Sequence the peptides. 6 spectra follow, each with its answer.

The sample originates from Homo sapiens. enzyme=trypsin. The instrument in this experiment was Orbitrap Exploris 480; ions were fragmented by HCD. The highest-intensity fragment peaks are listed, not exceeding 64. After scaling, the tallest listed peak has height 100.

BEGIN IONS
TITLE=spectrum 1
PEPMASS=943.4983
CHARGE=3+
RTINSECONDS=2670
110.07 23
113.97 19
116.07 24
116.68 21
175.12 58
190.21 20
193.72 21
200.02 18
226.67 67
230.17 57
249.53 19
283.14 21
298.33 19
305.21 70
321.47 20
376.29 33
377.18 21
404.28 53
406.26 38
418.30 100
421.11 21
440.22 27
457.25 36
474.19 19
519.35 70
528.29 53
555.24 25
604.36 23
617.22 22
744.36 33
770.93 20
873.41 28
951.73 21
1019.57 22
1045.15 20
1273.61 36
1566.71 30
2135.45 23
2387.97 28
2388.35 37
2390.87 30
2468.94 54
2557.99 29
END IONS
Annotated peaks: y1 (175.12), internal PGQ (283.14), intact tag (305.21), a1 (376.29), b1 (404.28), y4-NH3 (440.22), y4 (457.25), y5 (528.29), b3 (604.36), y7 (744.36), y8 (873.41), y12 (1273.61)
Top hit: (tmtpro)-VAEQK(tmtpro)VEYTLGEESEAPGQR, 90%
Theoretical neutral mass: 2827.4849 Da
Protein: Eukaryotic translation initiation factor 4 gamma 1 (EIF4G1, Q04637)
Protein positions: 1417-1436
Precursor neutral mass: 2827.473 Da

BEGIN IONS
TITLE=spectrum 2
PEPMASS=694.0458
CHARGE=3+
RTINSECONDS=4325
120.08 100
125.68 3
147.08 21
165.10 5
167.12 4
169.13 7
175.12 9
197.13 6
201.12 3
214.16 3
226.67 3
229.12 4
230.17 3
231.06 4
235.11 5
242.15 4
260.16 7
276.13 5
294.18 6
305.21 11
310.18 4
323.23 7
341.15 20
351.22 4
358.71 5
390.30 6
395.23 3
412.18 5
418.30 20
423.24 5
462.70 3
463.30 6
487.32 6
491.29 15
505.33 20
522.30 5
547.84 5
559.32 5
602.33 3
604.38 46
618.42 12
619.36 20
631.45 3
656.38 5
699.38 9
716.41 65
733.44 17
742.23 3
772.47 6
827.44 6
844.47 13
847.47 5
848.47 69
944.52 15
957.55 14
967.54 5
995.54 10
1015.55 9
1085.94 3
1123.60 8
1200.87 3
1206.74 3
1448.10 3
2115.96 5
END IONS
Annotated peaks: F immonium (120.08), internal PV-CO (169.13), y1 (175.12), internal PV (197.13), internal SL (201.12), internal QL-CO (214.16), internal LD (229.12), internal DD (231.06), internal QL (242.15), internal FQ (276.13), internal PPV (294.18), intact tag (305.21), y5++ (310.18), y6++ (358.71), a1 (390.30), internal PPVT (395.23), b1 (418.30), y3 (423.24), b2-H2O (487.32), b2 (505.33), y4 (522.30), y5-NH3 (602.33), b3 (618.42), y5 (619.36), y6-NH3 (699.38), y6 (716.41), b4 (733.44), y7-NH3 (827.44), y7 (844.47), b5 (848.47), y8 (957.55), a6 (967.54), b6 (995.54), b7 (1123.60)
Top hit: (tmtpro)-LSLDDFQLQPPVTFR, 99%
Theoretical neutral mass: 2079.1325 Da
Protein: Nucleoplasmin-3 (NPM3, O75607)
Protein positions: 109-123
Precursor neutral mass: 2079.116 Da

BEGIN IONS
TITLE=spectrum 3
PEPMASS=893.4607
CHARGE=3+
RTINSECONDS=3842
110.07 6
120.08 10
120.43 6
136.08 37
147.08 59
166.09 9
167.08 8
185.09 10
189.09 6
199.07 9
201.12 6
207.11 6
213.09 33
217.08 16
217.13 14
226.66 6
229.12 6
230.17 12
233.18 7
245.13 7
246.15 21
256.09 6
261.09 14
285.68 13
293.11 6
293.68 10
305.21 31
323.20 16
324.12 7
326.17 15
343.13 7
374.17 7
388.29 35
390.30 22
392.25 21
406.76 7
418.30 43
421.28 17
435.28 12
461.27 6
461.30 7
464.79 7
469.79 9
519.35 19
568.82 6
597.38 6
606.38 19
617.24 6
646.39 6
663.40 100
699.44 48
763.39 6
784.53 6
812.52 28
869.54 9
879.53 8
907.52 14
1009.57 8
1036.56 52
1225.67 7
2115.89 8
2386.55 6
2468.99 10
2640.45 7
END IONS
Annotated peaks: F immonium (120.08), Y immonium (136.08), y1 (147.08), internal PD-CO (185.09), internal TS (189.09), internal SE-H2O (199.07), internal PD (213.09), internal SE (217.08), internal PF-CO (217.13), y2-NH3 (229.12), internal PF (245.13), y2 (246.15), internal EM (261.09), intact tag (305.21), internal PDL (326.17), internal PFE (374.17), a1 (390.30), b1 (418.30), b2 (519.35), b3 (606.38), b4 (663.40), a6 (879.53), b6 (907.52), b7 (1036.56)
Top hit: (tmtpro)-ITSGPFEPDLYK(tmtpro)SEMEVQ, 90%
Theoretical neutral mass: 2677.3806 Da
Protein: Proliferation-associated protein 2G4 (PA2G4, Q9UQ80)
Protein positions: 333-350
Precursor neutral mass: 2677.360 Da

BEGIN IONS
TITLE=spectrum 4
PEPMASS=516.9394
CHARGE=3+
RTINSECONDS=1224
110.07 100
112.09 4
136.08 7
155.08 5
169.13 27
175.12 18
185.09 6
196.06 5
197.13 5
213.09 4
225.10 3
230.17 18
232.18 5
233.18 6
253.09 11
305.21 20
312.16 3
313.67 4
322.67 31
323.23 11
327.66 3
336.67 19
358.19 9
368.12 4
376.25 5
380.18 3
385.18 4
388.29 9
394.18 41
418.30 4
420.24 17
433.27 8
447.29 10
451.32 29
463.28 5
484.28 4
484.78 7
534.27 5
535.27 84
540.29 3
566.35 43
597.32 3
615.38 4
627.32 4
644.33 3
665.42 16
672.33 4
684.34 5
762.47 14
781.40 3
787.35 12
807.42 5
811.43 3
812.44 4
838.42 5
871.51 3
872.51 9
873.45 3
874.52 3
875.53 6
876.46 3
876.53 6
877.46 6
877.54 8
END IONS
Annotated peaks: H immonium (110.07), internal PV-CO (169.13), internal DP-CO (185.09), internal PV (197.13), internal DP (213.09), internal DH-CO (225.10), internal DH (253.09), intact tag (305.21), internal DPV (312.16), b3-H2O++ (327.66), b3++ (336.67), internal DHD (368.12), b4-H2O++ (385.18), b4++ (394.18), b1 (420.24), y1 (451.32), b2 (535.27), y2 (566.35), a3 (644.33), y3 (665.42), b3 (672.33), y4 (762.47), b4 (787.35)
Top hit: (tmtpro)-DDHDPVDK(tmtpro), 99%
Theoretical neutral mass: 1547.8077 Da
Protein: Heterogeneous nuclear ribonucleoproteins A2/B1 (HNRNPA2B1, P22626)
Protein positions: 161-168
Precursor neutral mass: 1547.796 Da

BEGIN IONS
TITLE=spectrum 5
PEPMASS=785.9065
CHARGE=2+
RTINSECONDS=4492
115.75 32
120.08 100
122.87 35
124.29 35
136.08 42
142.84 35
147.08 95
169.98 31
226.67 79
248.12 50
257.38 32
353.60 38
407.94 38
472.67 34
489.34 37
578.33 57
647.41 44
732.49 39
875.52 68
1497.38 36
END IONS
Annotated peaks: y1 (147.08), y2 (248.12), b2 (489.34), b4 (647.41), b6 (875.52)
Top hit: (tmtpro)-ALTGIDLSVC(mmts)TQ, 90%
Theoretical neutral mass: 1569.8067 Da
Protein: Cell division cycle and apoptosis regulator protein 1 (CCAR1, Q8IX12)
Protein positions: 530-541
Precursor neutral mass: 1569.798 Da

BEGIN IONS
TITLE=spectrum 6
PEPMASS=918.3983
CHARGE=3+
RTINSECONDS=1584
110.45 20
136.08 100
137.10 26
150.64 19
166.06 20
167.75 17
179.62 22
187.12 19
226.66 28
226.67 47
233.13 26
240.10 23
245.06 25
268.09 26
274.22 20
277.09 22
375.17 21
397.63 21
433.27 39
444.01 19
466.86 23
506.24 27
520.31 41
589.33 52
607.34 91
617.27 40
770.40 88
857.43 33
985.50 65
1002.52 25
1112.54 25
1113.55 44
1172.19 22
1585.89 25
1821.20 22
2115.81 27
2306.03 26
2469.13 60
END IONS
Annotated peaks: Y immonium (136.08), internal M(ox)E (277.09), internal PYN (375.17), b1 (433.27), b2 (520.31), b3-H2O (589.33), b3 (607.34), internal PYNNQ (617.27), b4 (770.40), b5 (857.43), b6 (985.50), b7 (1113.55)
Top hit: (tmtpro)-QSSYSQQPYNNQGQQQNM(ox)ESS, 90%
Theoretical neutral mass: 2752.1956 Da
Protein: TATA-binding protein-associated factor 2N (TAF15, Q92804)
Protein positions: 75-95
Precursor neutral mass: 2752.173 Da